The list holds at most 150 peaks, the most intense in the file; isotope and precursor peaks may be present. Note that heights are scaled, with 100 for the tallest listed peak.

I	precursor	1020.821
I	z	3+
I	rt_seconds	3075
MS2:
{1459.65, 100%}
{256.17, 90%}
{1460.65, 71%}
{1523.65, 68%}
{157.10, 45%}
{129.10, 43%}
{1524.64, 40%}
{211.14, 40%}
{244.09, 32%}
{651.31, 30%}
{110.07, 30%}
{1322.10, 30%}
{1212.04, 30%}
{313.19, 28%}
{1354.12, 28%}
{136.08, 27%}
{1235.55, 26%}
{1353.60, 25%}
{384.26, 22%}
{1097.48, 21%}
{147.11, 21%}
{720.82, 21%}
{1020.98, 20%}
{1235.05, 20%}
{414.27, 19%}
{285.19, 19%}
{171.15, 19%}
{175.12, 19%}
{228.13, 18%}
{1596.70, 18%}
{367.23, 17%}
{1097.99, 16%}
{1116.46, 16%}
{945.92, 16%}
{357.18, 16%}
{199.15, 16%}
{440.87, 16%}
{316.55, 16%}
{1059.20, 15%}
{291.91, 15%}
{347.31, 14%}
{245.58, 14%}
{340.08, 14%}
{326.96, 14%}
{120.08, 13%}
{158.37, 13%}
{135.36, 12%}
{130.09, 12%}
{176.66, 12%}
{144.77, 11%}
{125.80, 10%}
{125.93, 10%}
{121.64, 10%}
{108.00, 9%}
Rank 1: GVVVGVQDIGFDLTHPTFYNADM[+15.9949]TEYR
Probability: 0.60
Close rivals: something else - 0.40
Observed mass: 3059.441 Da
What each peak is: y1 +R = 175.12; y12 = 1523.65; y18^2 = 1097.48; y23^2 = 1353.60; b2 +GV = 157.10; b3 +V = 256.17; y5-CH4SO = 651.31; y12-CH4SO = 1459.65; y13-CH4SO = 1596.70; a2 = 129.10; int(QDI) = 357.18; immonium H = 110.07; immonium F = 120.08; immonium Y = 136.08; y18^2 iso1 = 1097.99; y12-CH4SO iso1 = 1460.65

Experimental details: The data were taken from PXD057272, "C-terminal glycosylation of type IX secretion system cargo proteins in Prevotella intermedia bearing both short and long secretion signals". The origin of the sample is Prevotella intermedia ATCC 25611 = DSM 20706. Sample details: strain: ATCC 25611; medium: brain-heart infusion and tryptic soy broth with hemin, vitamin K and cysteine; time: 24 h growth. Protein digestion was performed with trypsin. The spectra were recorded on Orbitrap Fusion Lumos.